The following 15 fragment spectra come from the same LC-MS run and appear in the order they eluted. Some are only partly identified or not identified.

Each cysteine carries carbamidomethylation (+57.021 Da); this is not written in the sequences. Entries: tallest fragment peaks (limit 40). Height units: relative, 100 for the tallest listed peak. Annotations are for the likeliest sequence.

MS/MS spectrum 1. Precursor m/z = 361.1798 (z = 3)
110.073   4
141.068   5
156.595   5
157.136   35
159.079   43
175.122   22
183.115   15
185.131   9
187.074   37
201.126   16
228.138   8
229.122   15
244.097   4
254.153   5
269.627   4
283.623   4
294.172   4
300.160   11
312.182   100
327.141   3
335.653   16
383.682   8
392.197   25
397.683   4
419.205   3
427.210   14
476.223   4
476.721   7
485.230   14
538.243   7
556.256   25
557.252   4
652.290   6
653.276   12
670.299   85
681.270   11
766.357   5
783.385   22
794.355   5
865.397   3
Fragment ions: none made
Assignment: unknown
Measured neutral mass: 1080.518 Da

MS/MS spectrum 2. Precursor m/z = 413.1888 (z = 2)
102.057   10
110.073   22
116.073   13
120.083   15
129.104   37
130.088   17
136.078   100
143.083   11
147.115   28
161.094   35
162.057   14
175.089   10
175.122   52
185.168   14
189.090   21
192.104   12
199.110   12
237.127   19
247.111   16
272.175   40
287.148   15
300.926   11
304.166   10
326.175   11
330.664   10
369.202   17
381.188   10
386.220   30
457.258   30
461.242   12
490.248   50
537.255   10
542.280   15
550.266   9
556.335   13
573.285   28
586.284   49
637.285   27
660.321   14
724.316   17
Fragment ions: none made
Assignment: not identified
Measured neutral mass: 824.363 Da

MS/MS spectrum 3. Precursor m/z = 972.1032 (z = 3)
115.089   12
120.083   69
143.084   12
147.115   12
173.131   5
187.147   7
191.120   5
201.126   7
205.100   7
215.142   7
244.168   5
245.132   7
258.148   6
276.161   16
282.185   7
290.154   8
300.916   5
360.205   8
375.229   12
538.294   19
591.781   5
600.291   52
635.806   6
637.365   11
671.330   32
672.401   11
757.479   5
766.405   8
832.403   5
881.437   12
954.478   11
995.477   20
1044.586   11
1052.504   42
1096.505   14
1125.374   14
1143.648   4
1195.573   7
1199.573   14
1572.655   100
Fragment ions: none made
Assignment: none found
Measured neutral mass: 2913.288 Da

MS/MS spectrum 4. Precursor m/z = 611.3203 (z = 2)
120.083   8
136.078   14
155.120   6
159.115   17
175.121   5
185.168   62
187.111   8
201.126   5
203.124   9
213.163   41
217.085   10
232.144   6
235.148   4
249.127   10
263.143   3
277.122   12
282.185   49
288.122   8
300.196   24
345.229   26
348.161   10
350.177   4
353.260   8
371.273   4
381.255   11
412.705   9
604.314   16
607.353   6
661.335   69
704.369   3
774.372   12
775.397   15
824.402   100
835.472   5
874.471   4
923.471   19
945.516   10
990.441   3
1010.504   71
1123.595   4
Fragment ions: 175.121 (y(1)), 704.369 (y(6)), 775.397 (y(7)), 874.471 (y(8)), 945.516 (y(9)), 277.122 (b(2)), 348.161 (b(3)), 249.127 (a(2)), 120.083 (F immonium)
Assignment: FEAVAEDIATR
How sure: favoured
Measured neutral mass: 1220.626 Da
Probable co-eluting peptide: VLSVYGGSDIGR (2+, m/z 611.83): 213.163 (b(2)), 232.144 (y(2)), 300.196 (b(3)), 345.229 (y(3)), 604.314 (y(6)), 661.335 (y(7)), 824.402 (y(8)), 923.471 (y(9)), 1010.504 (y(10)), 1123.595 (y(11))

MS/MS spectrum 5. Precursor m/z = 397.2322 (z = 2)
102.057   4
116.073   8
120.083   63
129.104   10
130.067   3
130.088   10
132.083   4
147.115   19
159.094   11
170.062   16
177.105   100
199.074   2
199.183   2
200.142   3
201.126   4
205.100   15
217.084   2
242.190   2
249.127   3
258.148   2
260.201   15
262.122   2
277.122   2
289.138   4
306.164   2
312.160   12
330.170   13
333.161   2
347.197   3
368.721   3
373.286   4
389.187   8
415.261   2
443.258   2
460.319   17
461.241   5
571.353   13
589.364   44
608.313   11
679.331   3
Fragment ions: 147.115 (y(1)), 260.201 (y(2)), 373.286 (y(3)), 460.319 (y(4)), 589.364 (y(5)), 368.721 (y(6)²⁺), 205.100 (b(2)), 129.104 (y(1)-H2O), 130.088 (y(1)-NH3), 242.190 (y(2)-H2O), 571.353 (y(5)-H2O), 177.105 (a(2)), 199.074 (internal-ES-H2O), 201.126 (internal-SL), 217.084 (internal-ES), 249.127 (internal-FE-CO), 277.122 (internal-FE), 312.160 (internal-ESL-H2O), 330.170 (internal-ESL), 443.258 (internal-ESLI), 102.057 (E immonium), 120.083 (F immonium)
Assignment: GFESLIK
How sure: secure
Molecular formula: C37H60N8O11
Precursor mass error: +14.7 ppm
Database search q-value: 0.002
Measured neutral mass: 792.450 Da

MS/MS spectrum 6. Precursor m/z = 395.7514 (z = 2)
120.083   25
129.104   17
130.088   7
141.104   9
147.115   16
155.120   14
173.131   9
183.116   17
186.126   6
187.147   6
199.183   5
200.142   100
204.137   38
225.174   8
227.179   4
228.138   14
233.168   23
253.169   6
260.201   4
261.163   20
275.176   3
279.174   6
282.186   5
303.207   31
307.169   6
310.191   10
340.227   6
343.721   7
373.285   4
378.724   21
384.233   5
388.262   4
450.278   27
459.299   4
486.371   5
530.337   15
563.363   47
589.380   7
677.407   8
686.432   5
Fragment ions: none made
Assignment: no peptide assigned
Measured neutral mass: 789.488 Da

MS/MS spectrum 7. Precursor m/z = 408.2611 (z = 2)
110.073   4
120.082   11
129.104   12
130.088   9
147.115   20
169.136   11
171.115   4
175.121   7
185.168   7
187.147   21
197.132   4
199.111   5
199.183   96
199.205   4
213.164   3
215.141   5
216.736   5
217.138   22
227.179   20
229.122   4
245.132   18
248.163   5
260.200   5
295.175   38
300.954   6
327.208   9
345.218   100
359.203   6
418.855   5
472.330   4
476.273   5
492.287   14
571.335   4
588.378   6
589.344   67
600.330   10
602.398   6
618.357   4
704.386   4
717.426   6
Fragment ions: 147.115 (y(1)), 248.163 (y(2)), 345.218 (y(3)), 492.287 (y(4)), 589.344 (y(5)), 295.175 (y(5)²⁺), 227.179 (b(2)), 129.104 (y(1)-H2O), 130.088 (y(1)-NH3), 327.208 (y(3)-H2O), 571.335 (y(5)-H2O), 199.183 (a(2)), 171.115 (internal-PT-CO), 199.111 (internal-PT), 217.138 (internal-PF-CO), 245.132 (internal-PF), 120.082 (F immonium)
Assignment: LLPFPTK
How sure: probable
Molecular formula: C41H66N8O9
Precursor mass error: +15.2 ppm
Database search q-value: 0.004
Measured neutral mass: 814.508 Da

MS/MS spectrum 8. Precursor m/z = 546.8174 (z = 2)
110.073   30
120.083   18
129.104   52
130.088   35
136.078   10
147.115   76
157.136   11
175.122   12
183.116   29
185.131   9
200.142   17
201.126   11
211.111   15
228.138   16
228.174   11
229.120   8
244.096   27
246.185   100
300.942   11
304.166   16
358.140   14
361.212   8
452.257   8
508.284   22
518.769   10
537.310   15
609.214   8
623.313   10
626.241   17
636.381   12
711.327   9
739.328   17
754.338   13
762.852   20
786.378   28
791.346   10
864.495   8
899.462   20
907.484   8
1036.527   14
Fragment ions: none made
Assignment: unknown
Measured neutral mass: 1091.620 Da

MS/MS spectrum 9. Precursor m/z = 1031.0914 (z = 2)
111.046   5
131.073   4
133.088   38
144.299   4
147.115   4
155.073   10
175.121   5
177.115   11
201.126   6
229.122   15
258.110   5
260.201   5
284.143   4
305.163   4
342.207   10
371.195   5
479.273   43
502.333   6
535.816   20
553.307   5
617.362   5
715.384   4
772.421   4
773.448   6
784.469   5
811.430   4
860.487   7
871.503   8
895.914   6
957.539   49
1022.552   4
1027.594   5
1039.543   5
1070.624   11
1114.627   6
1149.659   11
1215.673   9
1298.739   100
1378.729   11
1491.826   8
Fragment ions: none made
Assignment: no reliable match
Measured neutral mass: 2060.168 Da

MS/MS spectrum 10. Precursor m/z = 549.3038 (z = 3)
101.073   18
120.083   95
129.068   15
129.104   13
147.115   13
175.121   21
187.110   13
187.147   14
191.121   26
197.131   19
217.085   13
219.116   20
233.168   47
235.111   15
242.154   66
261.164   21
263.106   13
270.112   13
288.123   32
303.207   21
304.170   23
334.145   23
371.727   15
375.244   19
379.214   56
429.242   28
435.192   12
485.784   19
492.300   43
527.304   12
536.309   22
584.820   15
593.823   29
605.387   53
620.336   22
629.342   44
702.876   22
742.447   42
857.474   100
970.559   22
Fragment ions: none made
Assignment: no confident match
Measured neutral mass: 1644.890 Da

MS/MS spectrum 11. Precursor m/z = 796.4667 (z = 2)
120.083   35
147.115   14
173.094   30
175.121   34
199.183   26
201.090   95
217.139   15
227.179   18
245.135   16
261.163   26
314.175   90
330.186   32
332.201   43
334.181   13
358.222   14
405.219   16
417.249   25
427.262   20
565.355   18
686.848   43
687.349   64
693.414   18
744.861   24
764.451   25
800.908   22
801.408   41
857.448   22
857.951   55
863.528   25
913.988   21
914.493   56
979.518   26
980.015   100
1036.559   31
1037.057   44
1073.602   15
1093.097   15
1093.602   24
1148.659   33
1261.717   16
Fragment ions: none made
Assignment: not identified
Measured neutral mass: 1590.919 Da

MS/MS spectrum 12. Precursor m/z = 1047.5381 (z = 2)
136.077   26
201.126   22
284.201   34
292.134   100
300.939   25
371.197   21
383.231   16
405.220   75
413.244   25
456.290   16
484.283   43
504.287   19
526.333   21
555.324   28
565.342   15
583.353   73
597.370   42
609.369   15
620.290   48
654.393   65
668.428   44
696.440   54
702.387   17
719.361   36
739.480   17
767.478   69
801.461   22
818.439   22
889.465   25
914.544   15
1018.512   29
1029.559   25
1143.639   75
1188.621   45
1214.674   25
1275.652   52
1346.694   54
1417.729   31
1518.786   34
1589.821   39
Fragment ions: none made
Assignment: not identified
Measured neutral mass: 2093.062 Da

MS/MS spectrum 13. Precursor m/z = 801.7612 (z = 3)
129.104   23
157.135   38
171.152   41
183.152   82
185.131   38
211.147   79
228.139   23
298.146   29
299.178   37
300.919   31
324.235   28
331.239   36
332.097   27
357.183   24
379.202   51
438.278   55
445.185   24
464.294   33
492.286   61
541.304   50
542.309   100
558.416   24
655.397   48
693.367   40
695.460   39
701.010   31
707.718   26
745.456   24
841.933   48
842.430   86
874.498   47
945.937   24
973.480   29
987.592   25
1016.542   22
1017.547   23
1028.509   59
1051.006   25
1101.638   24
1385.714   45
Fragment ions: none made
Assignment: unidentified
Measured neutral mass: 2402.262 Da

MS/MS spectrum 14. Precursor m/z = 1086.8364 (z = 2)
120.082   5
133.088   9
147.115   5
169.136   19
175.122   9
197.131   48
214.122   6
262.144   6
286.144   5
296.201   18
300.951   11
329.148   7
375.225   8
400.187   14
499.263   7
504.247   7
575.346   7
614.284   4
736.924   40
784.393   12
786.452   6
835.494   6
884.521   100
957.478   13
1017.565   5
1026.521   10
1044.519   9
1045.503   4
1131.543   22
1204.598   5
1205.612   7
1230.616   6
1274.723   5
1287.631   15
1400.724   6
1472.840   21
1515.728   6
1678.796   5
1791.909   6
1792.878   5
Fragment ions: none made
Assignment: unknown
Measured neutral mass: 2171.658 Da

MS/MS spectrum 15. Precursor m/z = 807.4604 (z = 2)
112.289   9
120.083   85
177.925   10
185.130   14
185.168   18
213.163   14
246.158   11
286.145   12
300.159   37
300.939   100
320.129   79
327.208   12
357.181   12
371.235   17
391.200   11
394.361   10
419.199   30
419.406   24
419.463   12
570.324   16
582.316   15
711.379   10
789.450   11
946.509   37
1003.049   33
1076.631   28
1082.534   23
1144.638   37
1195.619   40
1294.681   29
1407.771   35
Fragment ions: none made
Assignment: none found
Measured neutral mass: 1612.906 Da

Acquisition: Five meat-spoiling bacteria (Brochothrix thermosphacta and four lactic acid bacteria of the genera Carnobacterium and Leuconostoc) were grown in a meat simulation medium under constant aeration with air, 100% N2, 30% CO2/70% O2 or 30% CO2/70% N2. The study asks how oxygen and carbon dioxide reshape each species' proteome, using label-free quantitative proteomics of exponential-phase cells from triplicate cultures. Experimental condition: material: bacterial cells; medium: meat simulation medium; time: exponential growth phase. Protease: trypsin. MS instrument: Q Exactive HF-X | fragmentation: HCD.